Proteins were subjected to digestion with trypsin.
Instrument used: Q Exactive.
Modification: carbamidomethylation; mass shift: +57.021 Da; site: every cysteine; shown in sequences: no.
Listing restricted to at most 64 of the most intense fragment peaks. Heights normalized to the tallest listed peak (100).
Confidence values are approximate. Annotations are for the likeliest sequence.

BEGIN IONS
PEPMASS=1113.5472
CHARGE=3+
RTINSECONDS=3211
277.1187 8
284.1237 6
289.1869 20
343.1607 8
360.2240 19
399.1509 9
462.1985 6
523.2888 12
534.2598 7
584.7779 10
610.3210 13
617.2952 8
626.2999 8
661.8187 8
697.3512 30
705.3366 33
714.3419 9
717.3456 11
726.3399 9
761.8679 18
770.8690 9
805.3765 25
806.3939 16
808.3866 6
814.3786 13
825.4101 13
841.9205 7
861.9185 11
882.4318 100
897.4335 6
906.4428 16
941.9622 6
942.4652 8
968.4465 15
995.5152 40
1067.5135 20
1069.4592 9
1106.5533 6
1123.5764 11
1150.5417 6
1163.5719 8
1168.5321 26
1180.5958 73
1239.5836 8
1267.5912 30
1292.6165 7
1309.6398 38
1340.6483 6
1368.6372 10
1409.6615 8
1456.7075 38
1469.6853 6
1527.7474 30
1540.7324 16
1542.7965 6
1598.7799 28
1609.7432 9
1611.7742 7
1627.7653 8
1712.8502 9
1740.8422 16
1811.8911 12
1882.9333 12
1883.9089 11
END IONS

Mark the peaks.
289.1869 = y3, 360.2240 = y4, 523.2888 = y5, 610.3210 = y6, 697.3512 = y7, 825.4101 = y8, 882.4318 = y9, 995.5152 = y10, 1123.5764 = y11, 1180.5958 = y12, 1309.6398 = y13, 1456.7075 = y14, 1527.7474 = y15, 1598.7799 = y16, 1069.4592 = b11, 1168.5321 = b12, 1267.5912 = b13, 1368.6372 = b14, 1469.6853 = b15, 1540.7324 = b16, 770.8690 = b16++, 1627.7653 = b17, 814.3786 = b17++, 1740.8422 = b18, 1811.8911 = b19, 906.4428 = b19++, 1882.9333 = b20, 941.9622 = b20++, 808.3866 = y8-NH3, 1106.5533 = y11-NH3, 1163.5719 = y12-NH3, 1292.6165 = y13-NH3, 462.1985 = b9-H2O++, 726.3399 = b15-H2O++, 761.8679 = b16-H2O++, 1609.7432 = b17-H2O, 805.3765 = b17-H2O++, 861.9185 = b18-H2O++, 897.4335 = b19-H2O++, 1340.6483 = a14, 1712.8502 = a18, 277.1187 = int FE, 284.1237 = int EPG, 399.1509 = int PGED, 942.4652 = b20++ isotope

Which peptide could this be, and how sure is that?
AEPGEDGERGAVVTTASIAAFEGQIGQSSYAAAK
Confidence in the match: near certain, 99%
Next best: -

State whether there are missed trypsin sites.
Missed cleavage count: 1; located after R9.

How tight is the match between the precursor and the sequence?
m/z (calc) = 1113.5427; error = +4.0 ppm.

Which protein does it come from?
3-hydroxyacyl-CoA dehydrogenase type II (Short-chain type dehydrogenase/reductase) (FRAAL3518, Q0RJZ9), residues 133 to 166.